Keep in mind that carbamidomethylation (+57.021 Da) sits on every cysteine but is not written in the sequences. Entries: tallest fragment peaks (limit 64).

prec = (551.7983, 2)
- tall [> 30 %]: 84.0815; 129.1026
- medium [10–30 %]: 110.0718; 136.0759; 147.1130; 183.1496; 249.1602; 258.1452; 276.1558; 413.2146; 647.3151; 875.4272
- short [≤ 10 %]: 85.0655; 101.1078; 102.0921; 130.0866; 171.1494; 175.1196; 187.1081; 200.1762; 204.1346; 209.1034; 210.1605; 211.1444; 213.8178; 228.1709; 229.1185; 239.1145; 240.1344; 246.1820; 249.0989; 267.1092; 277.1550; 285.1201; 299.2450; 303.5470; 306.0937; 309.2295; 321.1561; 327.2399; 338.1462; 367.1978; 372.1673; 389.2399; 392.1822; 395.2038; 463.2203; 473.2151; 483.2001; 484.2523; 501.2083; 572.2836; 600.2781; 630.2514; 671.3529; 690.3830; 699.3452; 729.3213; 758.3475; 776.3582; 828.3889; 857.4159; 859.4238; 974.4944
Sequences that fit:
1. KVVEYAHEK: 99%
Modifications: none; Formula: C50H79N13O15; Theoretical neutral mass: 1101.5819 Da; Error: +0.2 ppm; Matched intensity: 75%; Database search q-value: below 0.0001; From protein: Fructose-bisphosphate aldolase (fba, P67477); Location: 122-130; Species: Staphylococcus aureus; Observed mass: 1101.582 Da
Marked peaks:
ion	m/z
imm. K-NH3	84.0815
a1	101.1078
imm. H	110.0718
y1-H2O	129.1026
y1-NH3	130.0866
imm. Y	136.0759
y1	147.1130
a2	200.1762
b2-H2O	210.1605
b2-NH3	211.1444
b2	228.1709
y2-H2O	258.1452
y2	276.1558
a3	299.2450
b3-H2O	309.2295
b3	327.2399
internal AHE	338.1462
internal YAH	372.1673
internal VEY	392.1822
y3-H2O	395.2038
y3	413.2146
internal VEYA	463.2203
y4	484.2523
internal EYAH	501.2083
y5	647.3151
b6	690.3830
y6-H2O	758.3475
y6	776.3582
y7-H2O	857.4159
y7	875.4272
y8	974.4944

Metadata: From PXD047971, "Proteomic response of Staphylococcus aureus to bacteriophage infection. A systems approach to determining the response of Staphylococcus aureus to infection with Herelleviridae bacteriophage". Source species: Staphylococcus aureus. Experimental condition: strain: SA191REV (sequence type 239); material: cells; medium: LB. Enzyme: trypsin. Run on Q Exactive HF.